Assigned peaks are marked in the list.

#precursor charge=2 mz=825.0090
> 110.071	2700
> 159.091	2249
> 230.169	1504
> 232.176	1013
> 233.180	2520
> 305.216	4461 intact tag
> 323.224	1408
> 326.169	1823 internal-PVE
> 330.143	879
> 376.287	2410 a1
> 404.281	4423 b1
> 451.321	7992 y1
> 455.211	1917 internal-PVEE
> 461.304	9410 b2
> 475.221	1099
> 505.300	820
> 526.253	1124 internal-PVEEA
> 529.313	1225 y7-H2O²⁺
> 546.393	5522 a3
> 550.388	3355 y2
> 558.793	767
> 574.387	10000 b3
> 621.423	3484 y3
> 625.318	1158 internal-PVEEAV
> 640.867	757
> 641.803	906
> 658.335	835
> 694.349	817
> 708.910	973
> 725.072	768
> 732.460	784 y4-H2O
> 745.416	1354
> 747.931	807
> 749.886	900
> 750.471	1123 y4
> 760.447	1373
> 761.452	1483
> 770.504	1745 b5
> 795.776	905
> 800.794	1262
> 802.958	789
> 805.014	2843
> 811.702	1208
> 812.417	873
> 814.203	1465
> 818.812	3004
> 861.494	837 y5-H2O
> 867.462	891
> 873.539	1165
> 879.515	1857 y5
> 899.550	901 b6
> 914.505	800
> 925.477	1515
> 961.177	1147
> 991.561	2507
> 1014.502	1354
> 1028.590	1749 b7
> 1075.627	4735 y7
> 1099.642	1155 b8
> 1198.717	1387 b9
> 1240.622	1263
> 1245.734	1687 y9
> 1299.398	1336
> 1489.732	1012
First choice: [TMTpro]-VGLPVEEAVK[TMTpro] - 0.99
Modifications: a TMTpro tag on the N-terminus and a TMTpro tag on K10 | Chemical formula: C63[13C]14H131N13[15N]4O21 | Calculated mass: 1648.0057 Da | Precursor mass error: -1.3 ppm | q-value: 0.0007 | Taxon: Homo sapiens | Precursor neutral mass: 1648.003 Da | Specificity: one end was not made by the enzyme | Stretches of unproven order: P4-V5

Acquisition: The sample was prepared from Homo sapiens. Sample conditions: run type: fraction series; material: spinal cord tissue; extract: high-pH reversed-phase peptide fraction; fraction: 86. The proteins were cleaved with trypsin. Peptides were fragmented with HCD and the spectra were recorded on Orbitrap Astral.